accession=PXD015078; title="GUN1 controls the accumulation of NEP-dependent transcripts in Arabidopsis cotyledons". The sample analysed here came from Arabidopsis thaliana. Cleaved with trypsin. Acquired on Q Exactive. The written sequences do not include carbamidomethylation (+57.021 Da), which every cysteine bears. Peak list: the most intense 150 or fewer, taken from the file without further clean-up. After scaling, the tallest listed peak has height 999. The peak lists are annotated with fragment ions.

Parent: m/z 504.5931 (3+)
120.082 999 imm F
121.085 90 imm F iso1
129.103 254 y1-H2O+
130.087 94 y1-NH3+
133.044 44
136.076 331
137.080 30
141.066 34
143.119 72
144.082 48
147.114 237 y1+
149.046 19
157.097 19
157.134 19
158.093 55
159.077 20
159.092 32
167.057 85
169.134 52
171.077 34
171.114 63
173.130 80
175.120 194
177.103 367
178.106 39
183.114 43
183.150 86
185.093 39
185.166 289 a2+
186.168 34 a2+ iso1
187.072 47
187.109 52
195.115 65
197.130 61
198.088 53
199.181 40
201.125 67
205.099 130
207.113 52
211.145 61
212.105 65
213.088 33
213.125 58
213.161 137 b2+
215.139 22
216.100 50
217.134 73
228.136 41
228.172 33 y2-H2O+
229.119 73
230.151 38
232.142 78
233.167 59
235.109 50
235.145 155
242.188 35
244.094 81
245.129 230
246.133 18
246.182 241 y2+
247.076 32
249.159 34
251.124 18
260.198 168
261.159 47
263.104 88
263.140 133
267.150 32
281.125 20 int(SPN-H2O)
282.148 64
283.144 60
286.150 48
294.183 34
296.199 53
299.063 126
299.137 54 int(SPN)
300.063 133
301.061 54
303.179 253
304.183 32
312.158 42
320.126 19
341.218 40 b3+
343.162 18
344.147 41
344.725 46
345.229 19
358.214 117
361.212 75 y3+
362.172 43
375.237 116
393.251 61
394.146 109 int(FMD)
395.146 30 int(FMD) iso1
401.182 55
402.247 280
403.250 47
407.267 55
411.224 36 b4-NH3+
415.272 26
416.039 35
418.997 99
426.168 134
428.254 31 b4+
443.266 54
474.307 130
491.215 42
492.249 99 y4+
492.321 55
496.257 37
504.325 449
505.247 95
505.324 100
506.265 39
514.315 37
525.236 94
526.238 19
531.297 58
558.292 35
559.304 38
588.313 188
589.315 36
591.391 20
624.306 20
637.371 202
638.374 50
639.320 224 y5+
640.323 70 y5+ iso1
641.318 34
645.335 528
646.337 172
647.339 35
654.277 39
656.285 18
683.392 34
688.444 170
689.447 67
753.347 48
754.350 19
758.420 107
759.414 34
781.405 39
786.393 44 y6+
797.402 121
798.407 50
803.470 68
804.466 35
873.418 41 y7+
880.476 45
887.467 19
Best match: LVQSPNSFFMDVK
Conf.: secure, 99%
Theoretical neutral mass: 1510.7490 Da
Mass error: +5.6 ppm
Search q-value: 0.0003
Likely co-fragmented peptide: VYFDVEIGGEVAGR, 3+, precursor 504.26. Ions: 175.120: y1+; 232.142: y2+; 263.140: b2+; 303.179: y3+; 402.247: y4+; 525.236: b4+; 588.313: y6+; 624.306: b5+; 645.335: y7+; 753.347: b6+; 758.420: y8+; 887.467: y9+